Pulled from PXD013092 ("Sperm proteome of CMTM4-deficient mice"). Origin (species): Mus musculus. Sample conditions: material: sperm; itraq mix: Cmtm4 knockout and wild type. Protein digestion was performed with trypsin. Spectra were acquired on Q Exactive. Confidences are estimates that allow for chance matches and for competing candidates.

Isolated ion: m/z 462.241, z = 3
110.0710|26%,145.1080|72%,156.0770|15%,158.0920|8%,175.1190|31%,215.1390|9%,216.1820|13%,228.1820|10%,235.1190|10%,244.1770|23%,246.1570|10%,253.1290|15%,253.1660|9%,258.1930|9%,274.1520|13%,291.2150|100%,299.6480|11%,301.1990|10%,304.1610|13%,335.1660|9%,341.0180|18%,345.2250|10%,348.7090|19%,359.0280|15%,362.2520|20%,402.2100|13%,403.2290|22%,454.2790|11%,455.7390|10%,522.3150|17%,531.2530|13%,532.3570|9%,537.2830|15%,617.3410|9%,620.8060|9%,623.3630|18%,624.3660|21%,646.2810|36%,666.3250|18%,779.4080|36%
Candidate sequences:
1. [iTRAQ4plex]-IK[iTRAQ4plex]C[Carbamidomethyl]DFEER 90%
Modifications: an iTRAQ 4-plex tag on the N-terminus, an iTRAQ 4-plex tag on K2 and carbamidomethylation on C3; Chemical formula: C54[13C]6H97N15[15N]2O18S; Backbone bonds with an ion: 4 of 7; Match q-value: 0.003; Protein match: WAP four-disulfide core domain protein 6B (Wfdc6b, F6ULY1); Residues: 49-56; Taxon: Mus musculus; Observed mass: 1383.701 Da; Order not fixed by the main ion series: K2-D4, F5-E6
Fragment ions:
110.0710|26% ?,145.1080|72% tag ion,156.0770|15% ?,158.0920|8% y1-NH3,175.1190|31% y1,215.1390|9% ?,216.1820|13% ?,228.1820|10% ?,235.1190|10% ?,244.1770|23% ?,246.1570|10% ?,253.1290|15% ?,253.1660|9% ?,258.1930|9% b1,274.1520|13% ?,291.2150|100% ?,299.6480|11% ?,301.1990|10% ?,304.1610|13% y2,335.1660|9% ?,341.0180|18% ?,345.2250|10% ?,348.7090|19% ?,359.0280|15% ?,362.2520|20% ?,402.2100|13% ?,403.2290|22% b4^2,454.2790|11% ?,455.7390|10% ?,522.3150|17% ?,531.2530|13% ?,532.3570|9% ?,537.2830|15% ?,617.3410|9% ?,620.8060|9% ?,623.3630|18% ?,624.3660|21% ?,646.2810|36% ?,666.3250|18% ?,779.4080|36% ?